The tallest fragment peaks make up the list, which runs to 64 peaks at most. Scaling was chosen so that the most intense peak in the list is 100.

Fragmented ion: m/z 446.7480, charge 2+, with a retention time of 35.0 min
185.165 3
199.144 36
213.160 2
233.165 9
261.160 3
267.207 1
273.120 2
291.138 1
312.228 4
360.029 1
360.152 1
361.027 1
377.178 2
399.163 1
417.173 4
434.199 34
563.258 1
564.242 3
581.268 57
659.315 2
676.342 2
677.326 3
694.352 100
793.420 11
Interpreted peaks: 185.165 internal VL-CO, 199.144 b2, 213.160 internal VL, 233.165 internal LF-CO, 261.160 internal LF, 273.120 y2-NH3, 291.138 y5++, 312.228 b3, 360.152 y3-NH3, 377.178 y3, 417.173 y4-NH3, 434.199 y4, 563.258 y5-H2O, 564.242 y5-NH3, 581.268 y5, 676.342 y6-H2O, 677.326 y6-NH3, 694.352 y6, 793.420 y7
Top candidate: VVLFGSDR, very strong
Chemical formula: C40H65N11O12
Mass error: +0.0 ppm
Backbone bonds with an ion: 5 of 7
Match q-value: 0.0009
Protein match: ATP synthase subunit alpha (CTHT_0073120, G0SHR7)
Location: 114-121
Organism: Chaetomium thermophilum
Precursor neutral mass: 891.481 Da
Peptide ends: one end was not made by the enzyme

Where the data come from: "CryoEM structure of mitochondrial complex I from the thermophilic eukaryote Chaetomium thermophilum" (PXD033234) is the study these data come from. The sample originates from Thermochaetoides thermophila. Recorded for this sample: material: purified mitochondrial complex I. Digestion protease: trypsin. Acquisition: HCD on Orbitrap Fusion Lumos.